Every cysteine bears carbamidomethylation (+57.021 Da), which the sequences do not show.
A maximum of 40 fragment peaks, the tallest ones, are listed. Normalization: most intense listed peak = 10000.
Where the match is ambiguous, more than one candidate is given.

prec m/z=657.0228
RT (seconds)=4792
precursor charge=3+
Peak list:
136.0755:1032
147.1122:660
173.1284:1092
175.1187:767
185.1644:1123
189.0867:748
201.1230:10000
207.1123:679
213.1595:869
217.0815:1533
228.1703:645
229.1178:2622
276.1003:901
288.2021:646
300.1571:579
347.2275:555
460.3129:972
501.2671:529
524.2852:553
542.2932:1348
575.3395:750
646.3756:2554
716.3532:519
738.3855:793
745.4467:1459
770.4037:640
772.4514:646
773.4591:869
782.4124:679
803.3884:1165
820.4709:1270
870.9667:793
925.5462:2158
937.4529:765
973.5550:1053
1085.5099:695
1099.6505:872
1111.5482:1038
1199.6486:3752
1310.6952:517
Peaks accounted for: a(2) = 201.1230; y(11) = 1199.6486; b(2) = 229.1178; y(6) = 646.3756; y(7) = 745.4467; internal LV-28 = 185.1644; y(9) = 973.5550; y(4) = 460.3129; internal LV = 213.1595; y(16)(2+) = 870.9667; y(5) = 575.3395; y(1) = 147.1122; internal VK = 228.1703; b(7) = 770.4037; b(3) = 300.1571; y(3) = 347.2275
Proposed peptide: DIADVKQPEDLVADISLK, probability 99%
Mods: none; Elemental formula: C86H145N21O31; Monoisotopic mass: 1968.0415 Da; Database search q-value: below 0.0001; Order not shown by the fragments: D1-I2, D4-Q7, P8-E9, D10-L11, S16-L17

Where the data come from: This one is from Nasonia vitripennis. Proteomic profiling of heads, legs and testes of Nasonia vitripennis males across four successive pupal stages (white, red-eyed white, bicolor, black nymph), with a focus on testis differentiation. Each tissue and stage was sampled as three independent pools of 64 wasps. The protease here was trypsin. Spectra from Q Exactive HF.